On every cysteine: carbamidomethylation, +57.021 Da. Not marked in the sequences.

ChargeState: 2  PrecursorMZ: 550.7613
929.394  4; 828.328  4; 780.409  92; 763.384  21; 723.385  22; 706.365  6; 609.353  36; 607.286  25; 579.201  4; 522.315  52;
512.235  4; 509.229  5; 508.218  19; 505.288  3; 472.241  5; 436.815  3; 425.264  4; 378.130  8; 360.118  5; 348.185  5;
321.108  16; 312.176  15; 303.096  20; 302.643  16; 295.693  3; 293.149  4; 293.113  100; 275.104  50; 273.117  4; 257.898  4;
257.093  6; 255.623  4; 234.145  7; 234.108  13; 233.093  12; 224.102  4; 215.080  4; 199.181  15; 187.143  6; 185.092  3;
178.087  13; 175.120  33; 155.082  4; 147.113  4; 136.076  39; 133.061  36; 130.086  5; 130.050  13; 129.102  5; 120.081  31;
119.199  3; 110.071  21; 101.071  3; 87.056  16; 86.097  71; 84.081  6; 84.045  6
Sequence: (ac)-DYGNSPLHR (99%)
PTMs: acetylation on the N-terminus | Chemical formula: C47H69N15O16 | Explained intensity: 65% | Residues whose order the peaks leave open: none
Ions assigned: 86.097 (imm(L/I)), 87.056 (imm(N)), 110.071 (imm(H)), 130.050 (a1+), 136.076 (imm(Y)), 175.120 (y1+), 185.092 (SP internal), 293.113 (a2+), 303.096 (b2-H2O+), 312.176 (y2+), 321.108 (b2+), 360.118 (b3-H2O+), 378.130 (b3+), 425.264 (y3+), 472.241 (y8++), 505.288 (y4-NH3+), 522.315 (y4+), 579.201 (b5+), 609.353 (y5+), 706.365 (y6-NH3+), 723.385 (y6+), 763.384 (y7-NH3+), 780.409 (y7+)

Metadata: The sample comes from Homo sapiens. The sample: strain: OVISE; material: cultured cells; genotype: ARID1A mutant with tet-inducible wild-type ARID1A; treatment: doxycycline (ARID1A induction); dose: 1 µg/ml; time: 96 h; medium: RPMI 1640 with 10% fetal calf serum. Digestion: trypsin. The fragmentation method was HCD.